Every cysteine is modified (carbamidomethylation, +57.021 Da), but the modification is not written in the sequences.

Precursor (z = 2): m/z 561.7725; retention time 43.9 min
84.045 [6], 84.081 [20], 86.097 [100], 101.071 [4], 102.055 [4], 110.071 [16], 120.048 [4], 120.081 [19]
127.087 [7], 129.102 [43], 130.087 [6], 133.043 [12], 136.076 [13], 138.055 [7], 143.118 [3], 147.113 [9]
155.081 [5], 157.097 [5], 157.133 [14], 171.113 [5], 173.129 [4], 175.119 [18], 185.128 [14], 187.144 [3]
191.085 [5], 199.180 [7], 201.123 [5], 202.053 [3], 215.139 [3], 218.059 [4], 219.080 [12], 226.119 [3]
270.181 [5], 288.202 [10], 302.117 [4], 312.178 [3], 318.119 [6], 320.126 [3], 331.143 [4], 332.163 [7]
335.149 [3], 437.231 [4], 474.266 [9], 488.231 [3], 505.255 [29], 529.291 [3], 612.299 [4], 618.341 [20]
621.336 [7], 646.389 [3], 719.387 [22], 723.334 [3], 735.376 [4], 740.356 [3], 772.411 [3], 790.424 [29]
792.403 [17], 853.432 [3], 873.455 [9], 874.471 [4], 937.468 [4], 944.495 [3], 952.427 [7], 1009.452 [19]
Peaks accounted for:
immonium L/I: 86.10
immonium F: 120.08
y9: 1009.45
y1: 175.12
y7: 792.40
immonium C(cam): 133.04
y2: 288.20
y4: 474.27
y5: 621.34
y8: 952.43
immonium E-H2O: 84.05
b2: 171.11
y6: 735.38
immonium E: 102.06
b3: 331.14
a2: 143.12
Best hit: IGCGNFGEIR
Estimated confidence: 0.99
PTMs: only the fixed ones
Elemental formula: C47H75N15O15S
Calculated mass: 1121.5288 Da
Mass error: +1.5 ppm
Matched intensity: 38%
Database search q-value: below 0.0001
Protein's organism: Dreissena polymorpha
Observed mass: 1121.530 Da
Order not fixed by the main ion series: G7-E8

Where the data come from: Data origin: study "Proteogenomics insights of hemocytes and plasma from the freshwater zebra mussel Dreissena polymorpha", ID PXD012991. In terms of species, the sample is from Dreissena polymorpha. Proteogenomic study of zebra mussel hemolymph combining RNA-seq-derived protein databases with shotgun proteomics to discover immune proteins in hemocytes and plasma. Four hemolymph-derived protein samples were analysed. The digestion used trypsin. The data come from Q Exactive.